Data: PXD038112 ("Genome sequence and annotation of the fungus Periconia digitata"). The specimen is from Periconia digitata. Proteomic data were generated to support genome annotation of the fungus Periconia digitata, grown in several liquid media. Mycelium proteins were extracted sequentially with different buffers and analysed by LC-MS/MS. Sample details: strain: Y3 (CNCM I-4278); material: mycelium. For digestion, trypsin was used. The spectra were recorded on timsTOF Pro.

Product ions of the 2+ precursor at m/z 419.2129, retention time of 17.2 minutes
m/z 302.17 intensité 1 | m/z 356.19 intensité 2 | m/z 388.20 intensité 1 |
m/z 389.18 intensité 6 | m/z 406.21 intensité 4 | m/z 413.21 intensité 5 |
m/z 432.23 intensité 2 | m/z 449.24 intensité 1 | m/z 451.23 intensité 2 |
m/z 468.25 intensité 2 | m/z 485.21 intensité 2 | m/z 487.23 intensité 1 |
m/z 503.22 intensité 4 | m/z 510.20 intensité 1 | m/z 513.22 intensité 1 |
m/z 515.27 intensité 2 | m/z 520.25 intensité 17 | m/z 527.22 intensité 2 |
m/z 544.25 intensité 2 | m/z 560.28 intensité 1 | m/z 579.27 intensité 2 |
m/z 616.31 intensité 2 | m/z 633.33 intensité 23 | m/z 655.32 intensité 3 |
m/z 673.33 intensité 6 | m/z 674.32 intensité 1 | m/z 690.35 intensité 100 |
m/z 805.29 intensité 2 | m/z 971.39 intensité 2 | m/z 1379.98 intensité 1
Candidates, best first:
  FGLNQMK (99%)
Formula: C37H60N10O10S
Theoretical neutral mass: 836.4215 Da
Error: -12.2 ppm
Share of listed intensity explained: 85%
Bonds covered: 5 of 6
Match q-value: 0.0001
Source protein: Plasma membrane ATPase (PDIGIT_LOCUS4206, A0A9W4U9A9)
Residues: 106-112
Measured neutral mass: 836.411 Da
Fragment ions:
356.19 internal LNQ
388.20 y3-H2O
389.18 y3-NH3
406.21 y3
413.21 internal GLNQ
487.23 internal LNQM
503.22 y4-NH3
520.25 y4
560.28 b5
616.31 y5-NH3
633.33 y5
673.33 y6-NH3
690.35 y6